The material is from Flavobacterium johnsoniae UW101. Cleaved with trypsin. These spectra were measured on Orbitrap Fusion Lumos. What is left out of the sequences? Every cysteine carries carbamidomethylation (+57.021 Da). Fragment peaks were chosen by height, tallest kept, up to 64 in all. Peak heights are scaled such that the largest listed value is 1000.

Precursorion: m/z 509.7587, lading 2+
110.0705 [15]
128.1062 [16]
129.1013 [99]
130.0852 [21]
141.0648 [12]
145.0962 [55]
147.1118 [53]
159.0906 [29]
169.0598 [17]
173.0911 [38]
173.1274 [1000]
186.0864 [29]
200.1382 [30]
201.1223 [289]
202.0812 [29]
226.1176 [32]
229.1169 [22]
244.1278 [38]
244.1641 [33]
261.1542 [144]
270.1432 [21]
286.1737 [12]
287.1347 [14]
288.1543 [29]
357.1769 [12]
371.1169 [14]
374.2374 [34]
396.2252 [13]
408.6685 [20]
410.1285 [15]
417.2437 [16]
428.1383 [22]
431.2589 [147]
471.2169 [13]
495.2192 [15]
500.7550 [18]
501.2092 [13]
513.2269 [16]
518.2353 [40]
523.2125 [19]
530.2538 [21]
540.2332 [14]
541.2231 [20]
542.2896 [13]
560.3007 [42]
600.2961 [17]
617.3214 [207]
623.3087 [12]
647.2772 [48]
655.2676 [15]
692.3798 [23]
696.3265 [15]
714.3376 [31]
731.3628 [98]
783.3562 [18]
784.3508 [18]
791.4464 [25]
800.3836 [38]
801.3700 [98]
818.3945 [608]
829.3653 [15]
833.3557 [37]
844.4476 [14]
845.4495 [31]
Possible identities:
1. SLSNGEGLNK | 0.99
Modifications: none
Chemical formula: C41H71N13O17
Monoisotopic mass: 1017.5091 Da
Cleavages seen: 8 of 9
Protein: Aspartate kinase (Fjoh_1494, A5FJU6)
Precursor neutral mass: 1017.503 Da
Residues the ladder does not order: S1-L2
Assigned peaks:
ion	m/z
y_1-H2O	129.1013
y_1-NH3	130.0852
y_1	147.1118
a_2	173.1274
b_2	201.1223
internal SN	202.0812
y_2-NH3	244.1278
y_2	261.1542
b_3-H2O	270.1432
b_3	288.1543
y_7-H2O(2+)	357.1769
y_3	374.2374
y_4	431.2589
prec-H2O(2+)	500.7550
y_5-H2O	542.2896
y_5	560.3007
y_6-NH3	600.2961
y_6	617.3214
y_7-NH3	714.3376
y_7	731.3628
y_8-H2O	800.3836
y_8-NH3	801.3700
y_8	818.3945
Probable second peptide in the scan: ANWENCPK, 2+, precursor 509.72. Ions: b_2 186.0864, y_2 244.1641, b_4 501.2092, y_4 518.2353, y_5 647.2772, y_6 833.3557